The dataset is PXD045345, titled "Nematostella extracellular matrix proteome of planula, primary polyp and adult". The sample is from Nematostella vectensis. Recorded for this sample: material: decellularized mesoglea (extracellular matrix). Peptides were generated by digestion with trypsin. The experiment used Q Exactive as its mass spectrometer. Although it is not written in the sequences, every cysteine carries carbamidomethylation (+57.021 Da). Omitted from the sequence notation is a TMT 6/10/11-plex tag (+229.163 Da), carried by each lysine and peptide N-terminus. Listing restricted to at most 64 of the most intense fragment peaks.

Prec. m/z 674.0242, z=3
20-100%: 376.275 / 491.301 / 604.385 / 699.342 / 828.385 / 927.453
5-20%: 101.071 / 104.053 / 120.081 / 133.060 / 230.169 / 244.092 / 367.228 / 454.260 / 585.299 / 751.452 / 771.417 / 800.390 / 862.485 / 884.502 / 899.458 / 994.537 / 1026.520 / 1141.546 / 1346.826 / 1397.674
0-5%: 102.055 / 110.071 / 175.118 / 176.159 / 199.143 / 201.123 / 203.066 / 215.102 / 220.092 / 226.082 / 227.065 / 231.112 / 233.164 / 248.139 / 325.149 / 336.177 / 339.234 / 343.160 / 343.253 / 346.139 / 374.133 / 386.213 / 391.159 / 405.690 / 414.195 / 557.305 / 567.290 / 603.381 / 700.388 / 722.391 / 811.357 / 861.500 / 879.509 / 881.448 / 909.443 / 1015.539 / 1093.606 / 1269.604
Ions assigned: 376.275 [y1]; 491.301 [y2]; 604.385 [y3]; 751.452 [y4]; 879.509 [y5]; 994.537 [y6]; 1093.606 [y7]; 367.228 [b1]; 454.260 [b2]; 585.299 [b3]; 699.342 [b4]; 828.385 [b5]; 927.453 [b6]; 1026.520 [b7]; 1141.546 [b8]; 1269.604 [b9]; 861.500 [y5-H2O]; 862.485 [y5-NH3]; 567.290 [b3-H2O]; 811.357 [b5-NH3]; 405.690 [b5-H2O++]; 909.443 [b6-H2O]; 339.234 [a1]; 557.305 [a3]; 800.390 [a5]; 899.458 [a6]; 199.143 [VV internal]; 215.102 [VD internal]; 226.082 [NE-H2O internal]; 244.092 [NE internal]; 325.149 [NEV-H2O internal]; 343.160 [NEV internal]; 391.159 [DQF internal]; 101.071 [Imm-Q]; 102.055 [Imm-E]; 104.053 [Imm-M]; 110.071 [Imm-H]; 120.081 [Imm-F]; 230.169 [intact tag]
Peptide call: HSMNEVVDQFIDK
Probability: 99%
PTMs: only the fixed ones; Calculated monoisotopic mass: 2019.0501 Da; Mass error: +0.3 ppm; Explained intensity: 85%; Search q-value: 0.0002; Observed mass: 2019.051 Da; Order not fixed by the main ion series: none